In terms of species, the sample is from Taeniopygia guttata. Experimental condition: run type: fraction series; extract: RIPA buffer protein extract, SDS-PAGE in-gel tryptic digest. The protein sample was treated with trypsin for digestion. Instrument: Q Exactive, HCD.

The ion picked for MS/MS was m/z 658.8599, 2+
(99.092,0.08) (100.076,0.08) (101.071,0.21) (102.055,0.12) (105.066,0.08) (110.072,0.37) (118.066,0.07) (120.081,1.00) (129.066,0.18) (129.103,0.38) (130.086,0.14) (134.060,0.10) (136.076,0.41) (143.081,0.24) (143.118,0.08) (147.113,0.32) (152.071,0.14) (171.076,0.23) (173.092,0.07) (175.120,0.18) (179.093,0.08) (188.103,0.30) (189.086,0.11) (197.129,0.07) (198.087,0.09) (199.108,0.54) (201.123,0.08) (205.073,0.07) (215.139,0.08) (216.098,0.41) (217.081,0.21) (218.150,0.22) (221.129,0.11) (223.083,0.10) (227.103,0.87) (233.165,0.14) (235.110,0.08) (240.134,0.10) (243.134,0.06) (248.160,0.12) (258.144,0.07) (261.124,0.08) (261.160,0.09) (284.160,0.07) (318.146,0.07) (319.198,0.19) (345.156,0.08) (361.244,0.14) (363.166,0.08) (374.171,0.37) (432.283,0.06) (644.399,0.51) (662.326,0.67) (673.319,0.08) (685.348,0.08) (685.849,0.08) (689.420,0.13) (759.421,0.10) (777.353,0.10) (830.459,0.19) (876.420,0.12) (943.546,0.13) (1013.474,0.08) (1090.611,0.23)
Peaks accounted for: 147.113 y1, 248.160 y2, 361.244 y3, 644.399 y6, 759.421 y7, 830.459 y8, 943.546 y9, 1090.611 y10, 227.103 b2, 374.171 b3, 673.319 b6, 129.103 y1-H2O, 130.086 y1-NH3, 199.108 a2, 284.160 int. PSV, 102.055 immonium E, 120.081 immonium F
Best hit: PEFLADPSVLTK
How sure: very strong, 99%
Modified residues: none
Molecular formula: C61H97N13O19
Calculated mass: 1315.7024 Da
Mass error: +2.2 ppm
Backbone bonds with an ion: 8 of 11
Protein match: Thymopoietin (TMPO, A0A674HP53)
Species: Taeniopygia guttata